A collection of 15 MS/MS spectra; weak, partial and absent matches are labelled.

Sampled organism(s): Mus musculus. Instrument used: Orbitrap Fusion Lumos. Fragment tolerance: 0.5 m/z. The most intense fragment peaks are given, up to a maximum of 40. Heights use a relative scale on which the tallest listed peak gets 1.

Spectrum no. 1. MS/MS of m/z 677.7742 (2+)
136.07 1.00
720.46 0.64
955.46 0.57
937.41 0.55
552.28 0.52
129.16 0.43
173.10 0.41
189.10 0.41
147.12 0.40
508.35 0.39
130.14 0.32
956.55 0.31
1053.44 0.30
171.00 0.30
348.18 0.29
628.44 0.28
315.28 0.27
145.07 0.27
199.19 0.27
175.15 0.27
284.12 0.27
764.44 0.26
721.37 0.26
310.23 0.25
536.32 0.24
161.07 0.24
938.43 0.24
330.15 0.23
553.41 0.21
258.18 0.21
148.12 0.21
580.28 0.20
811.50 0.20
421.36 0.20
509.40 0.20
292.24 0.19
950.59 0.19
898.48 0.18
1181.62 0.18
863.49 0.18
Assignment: no peptide assigned
Precursor neutral mass: 1353.534 Da

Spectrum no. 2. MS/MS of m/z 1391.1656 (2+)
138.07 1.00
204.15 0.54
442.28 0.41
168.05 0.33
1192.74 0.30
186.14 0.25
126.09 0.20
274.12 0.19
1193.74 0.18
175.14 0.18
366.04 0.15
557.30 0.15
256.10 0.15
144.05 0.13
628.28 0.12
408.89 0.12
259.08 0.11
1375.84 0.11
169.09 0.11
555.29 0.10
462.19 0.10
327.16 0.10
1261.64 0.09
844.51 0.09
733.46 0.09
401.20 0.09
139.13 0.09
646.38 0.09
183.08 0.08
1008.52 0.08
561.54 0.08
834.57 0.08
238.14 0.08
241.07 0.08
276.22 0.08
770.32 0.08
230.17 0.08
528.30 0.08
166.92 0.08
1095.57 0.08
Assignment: no peptide assigned
Precursor neutral mass: 2780.317 Da

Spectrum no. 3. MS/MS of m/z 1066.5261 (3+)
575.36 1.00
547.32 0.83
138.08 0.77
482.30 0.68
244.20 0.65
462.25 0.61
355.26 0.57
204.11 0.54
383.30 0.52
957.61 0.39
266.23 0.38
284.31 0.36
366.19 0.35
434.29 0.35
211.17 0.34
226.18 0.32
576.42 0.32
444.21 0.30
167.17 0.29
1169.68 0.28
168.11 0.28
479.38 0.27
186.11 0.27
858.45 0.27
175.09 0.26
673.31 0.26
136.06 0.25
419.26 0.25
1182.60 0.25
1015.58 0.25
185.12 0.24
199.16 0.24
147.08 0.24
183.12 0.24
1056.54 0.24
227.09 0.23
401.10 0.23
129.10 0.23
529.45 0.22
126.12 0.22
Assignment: not identified
Precursor neutral mass: 3196.556 Da

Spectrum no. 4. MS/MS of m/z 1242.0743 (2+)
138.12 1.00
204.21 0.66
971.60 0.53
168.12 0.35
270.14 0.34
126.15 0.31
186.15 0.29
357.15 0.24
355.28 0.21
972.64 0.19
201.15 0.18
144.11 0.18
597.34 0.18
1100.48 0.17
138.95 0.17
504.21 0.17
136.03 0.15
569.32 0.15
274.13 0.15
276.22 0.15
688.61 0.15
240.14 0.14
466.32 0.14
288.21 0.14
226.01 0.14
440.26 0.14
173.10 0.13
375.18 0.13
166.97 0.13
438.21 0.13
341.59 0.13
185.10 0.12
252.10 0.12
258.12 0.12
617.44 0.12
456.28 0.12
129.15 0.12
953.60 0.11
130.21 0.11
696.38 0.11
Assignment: unknown
Precursor neutral mass: 2482.134 Da

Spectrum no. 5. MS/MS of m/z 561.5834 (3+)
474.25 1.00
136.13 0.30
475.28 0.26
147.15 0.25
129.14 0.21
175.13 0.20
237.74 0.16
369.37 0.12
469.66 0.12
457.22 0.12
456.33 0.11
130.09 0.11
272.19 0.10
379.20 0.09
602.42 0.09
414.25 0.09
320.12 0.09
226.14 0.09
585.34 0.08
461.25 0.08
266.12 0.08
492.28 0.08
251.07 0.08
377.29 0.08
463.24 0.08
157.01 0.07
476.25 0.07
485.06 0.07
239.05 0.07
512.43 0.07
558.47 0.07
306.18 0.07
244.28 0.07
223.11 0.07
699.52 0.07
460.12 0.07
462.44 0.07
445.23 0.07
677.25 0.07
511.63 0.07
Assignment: no peptide assigned
Precursor neutral mass: 1681.728 Da

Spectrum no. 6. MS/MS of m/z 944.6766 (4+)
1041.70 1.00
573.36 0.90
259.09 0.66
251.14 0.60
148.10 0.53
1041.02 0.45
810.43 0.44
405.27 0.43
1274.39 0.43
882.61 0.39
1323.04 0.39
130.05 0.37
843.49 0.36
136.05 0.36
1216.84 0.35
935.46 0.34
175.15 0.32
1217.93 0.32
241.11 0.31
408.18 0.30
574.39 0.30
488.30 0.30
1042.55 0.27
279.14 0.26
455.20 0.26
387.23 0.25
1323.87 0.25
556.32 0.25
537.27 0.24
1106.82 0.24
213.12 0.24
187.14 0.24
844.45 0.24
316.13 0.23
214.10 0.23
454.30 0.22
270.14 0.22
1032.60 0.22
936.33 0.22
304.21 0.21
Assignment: not identified
Precursor neutral mass: 3774.677 Da

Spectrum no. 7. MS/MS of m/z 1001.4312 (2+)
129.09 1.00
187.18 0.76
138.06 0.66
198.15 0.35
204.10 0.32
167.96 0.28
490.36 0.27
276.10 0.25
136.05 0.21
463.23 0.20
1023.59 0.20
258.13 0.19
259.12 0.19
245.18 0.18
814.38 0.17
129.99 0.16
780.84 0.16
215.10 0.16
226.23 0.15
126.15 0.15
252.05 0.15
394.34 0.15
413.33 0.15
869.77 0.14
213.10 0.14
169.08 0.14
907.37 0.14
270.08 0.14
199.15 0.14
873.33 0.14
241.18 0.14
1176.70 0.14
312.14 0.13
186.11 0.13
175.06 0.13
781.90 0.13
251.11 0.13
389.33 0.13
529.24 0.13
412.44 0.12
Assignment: not identified
Precursor neutral mass: 2000.848 Da

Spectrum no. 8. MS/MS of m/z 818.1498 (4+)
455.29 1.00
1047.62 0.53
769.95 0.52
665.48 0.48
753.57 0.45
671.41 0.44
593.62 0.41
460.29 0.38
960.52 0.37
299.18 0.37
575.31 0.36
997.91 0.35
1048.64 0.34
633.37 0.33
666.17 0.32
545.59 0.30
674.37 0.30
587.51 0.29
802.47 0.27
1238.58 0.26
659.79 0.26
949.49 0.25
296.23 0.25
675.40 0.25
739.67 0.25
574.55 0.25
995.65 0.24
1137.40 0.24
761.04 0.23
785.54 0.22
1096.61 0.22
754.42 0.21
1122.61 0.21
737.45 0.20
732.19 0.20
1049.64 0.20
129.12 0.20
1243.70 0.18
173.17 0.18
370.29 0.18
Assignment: unidentified
Precursor neutral mass: 3268.570 Da

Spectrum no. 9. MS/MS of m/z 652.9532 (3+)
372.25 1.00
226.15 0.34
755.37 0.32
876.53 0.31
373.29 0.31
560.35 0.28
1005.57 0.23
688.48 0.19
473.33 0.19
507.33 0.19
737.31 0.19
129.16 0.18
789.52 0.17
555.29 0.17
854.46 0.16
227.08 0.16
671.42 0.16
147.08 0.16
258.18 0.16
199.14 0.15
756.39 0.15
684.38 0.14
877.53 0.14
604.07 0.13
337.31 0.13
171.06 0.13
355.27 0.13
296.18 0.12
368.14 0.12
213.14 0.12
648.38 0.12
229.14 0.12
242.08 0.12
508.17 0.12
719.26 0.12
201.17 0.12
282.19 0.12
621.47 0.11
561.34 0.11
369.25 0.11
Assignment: AES(+79.97)PETSAVESTQSTPQK
Confidence in the match: good
Alternatives: AESPET(+79.97)SAVESTQSTPQK (speculative)
The site of the modification is ambiguous.
Molecular formula: C76H126N21O37P
From protein: Sister chromatid cohesion protein PDS5 homolog B (Pds5b, Q4VA53)
Position in protein: 1354-1371
Precursor neutral mass: 1955.838 Da
Ion assignments (best match):
mz,ion
129.16,y1-18
147.08,y1
201.17,b2
258.18,y2-17
355.27,y3-17
368.14,b3
372.25,y3
373.29,y3+i
473.33,y4
560.35,y5
561.34,y5+i
671.42,y6-17
684.38,b7-98
688.48,y6
755.37,b8-98
756.39,b8-98+i
789.52,y7
854.46,b9-98
876.53,y8
877.53,y8+i
1005.57,y9

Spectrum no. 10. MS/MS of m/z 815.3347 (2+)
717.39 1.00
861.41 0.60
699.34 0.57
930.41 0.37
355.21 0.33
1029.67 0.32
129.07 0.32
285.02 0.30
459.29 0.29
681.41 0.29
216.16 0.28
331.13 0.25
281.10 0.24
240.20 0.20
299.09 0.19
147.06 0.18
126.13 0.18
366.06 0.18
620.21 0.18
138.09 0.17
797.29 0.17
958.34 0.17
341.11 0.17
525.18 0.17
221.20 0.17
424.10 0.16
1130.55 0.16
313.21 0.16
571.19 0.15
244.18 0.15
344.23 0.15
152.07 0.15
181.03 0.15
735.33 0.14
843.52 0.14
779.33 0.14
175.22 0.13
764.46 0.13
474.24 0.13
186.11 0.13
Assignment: SQDATVS(+79.97)PGSEQSEK
Confidence in the match: firm
Molecular formula: C61H101N18O32P
From protein: Zinc finger C3HC-type protein 1 (Zc3hc1, Q80YV2)
Position in protein: 328-342
Precursor neutral mass: 1628.655 Da
Ion assignments:
mz,ion
129.07,y1-18
147.06,y1
216.16,b2
313.21,b3-18
331.13,b3
474.24,y4-17
620.21,y5
764.46,y7
861.41,y8
930.41,y9-98
1029.67,y10-98
1130.55,y11-98

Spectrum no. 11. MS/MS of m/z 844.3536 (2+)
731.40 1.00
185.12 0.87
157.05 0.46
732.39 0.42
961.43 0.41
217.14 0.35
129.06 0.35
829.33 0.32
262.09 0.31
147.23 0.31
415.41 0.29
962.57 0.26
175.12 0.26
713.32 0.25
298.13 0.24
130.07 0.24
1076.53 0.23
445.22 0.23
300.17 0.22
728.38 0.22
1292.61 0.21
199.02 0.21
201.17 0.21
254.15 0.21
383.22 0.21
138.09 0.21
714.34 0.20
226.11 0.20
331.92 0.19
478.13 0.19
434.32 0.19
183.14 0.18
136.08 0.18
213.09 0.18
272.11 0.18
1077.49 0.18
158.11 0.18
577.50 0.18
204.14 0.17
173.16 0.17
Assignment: LALSEDTEPSS(+79.97)SESR
Confidence in the match: tentative
Alternatives: LALSEDTEPS(+79.97)SSESR (speculative); LALSEDTEPSSS(+79.97)ESR (speculative)
The site of the modification is ambiguous.
From protein: Protein FAM171A2 (Fam171a2, A2A699)
Position in protein: 720-734
Precursor neutral mass: 1686.693 Da
Ion assignments (best match):
mz,ion
157.05,a2
175.12,y1
185.12,b2
262.09,y2
298.13,b3
415.41,y7^2
478.13,y4
731.40,y7-98
732.39,y7-98+i
829.33,y7
961.43,y9-98
962.57,y9-98+i
1076.53,y10-98
1077.49,y10-98+i
1292.61,y12-98

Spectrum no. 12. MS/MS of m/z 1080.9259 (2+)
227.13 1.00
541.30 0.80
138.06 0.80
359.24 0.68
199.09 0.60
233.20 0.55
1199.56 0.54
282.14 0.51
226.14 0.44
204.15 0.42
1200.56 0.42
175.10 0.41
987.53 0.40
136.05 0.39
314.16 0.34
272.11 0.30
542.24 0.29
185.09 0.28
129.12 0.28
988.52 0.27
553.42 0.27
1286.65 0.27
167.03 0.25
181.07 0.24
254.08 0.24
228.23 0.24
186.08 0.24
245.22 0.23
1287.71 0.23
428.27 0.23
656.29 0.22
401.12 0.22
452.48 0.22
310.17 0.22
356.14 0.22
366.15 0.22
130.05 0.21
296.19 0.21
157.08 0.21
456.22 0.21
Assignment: unidentified
Precursor neutral mass: 2159.837 Da

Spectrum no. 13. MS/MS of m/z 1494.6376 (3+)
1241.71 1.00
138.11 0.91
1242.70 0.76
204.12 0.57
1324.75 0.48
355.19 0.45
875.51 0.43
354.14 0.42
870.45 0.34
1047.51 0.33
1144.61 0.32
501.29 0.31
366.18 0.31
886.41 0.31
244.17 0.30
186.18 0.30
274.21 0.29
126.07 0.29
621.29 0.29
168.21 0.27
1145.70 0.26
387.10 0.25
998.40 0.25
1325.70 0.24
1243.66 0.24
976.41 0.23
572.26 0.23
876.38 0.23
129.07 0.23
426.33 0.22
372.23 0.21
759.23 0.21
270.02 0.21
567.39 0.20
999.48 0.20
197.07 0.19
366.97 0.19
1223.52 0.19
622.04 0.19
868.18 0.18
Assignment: not identified
Precursor neutral mass: 4480.891 Da

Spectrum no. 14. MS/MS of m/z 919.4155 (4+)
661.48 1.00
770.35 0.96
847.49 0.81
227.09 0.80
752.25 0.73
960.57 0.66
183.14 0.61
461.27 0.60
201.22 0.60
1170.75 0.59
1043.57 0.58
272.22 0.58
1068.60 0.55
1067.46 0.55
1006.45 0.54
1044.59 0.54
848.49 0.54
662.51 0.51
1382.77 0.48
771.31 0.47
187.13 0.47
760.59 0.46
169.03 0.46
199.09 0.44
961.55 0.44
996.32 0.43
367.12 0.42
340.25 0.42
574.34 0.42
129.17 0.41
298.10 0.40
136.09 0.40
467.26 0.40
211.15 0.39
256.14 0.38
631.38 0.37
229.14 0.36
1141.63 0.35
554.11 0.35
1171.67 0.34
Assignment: unknown
Precursor neutral mass: 3673.633 Da

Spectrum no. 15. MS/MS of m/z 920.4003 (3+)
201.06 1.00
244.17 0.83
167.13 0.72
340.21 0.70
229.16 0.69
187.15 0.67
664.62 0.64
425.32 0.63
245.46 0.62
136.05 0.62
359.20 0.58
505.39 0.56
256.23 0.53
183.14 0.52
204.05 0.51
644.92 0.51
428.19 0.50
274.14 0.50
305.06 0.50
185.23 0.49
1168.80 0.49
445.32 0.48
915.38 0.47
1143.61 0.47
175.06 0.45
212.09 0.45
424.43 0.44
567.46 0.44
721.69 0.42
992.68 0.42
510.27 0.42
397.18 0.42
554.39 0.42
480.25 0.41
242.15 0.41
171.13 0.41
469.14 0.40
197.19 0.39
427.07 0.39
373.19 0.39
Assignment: unassigned
Precursor neutral mass: 2758.179 Da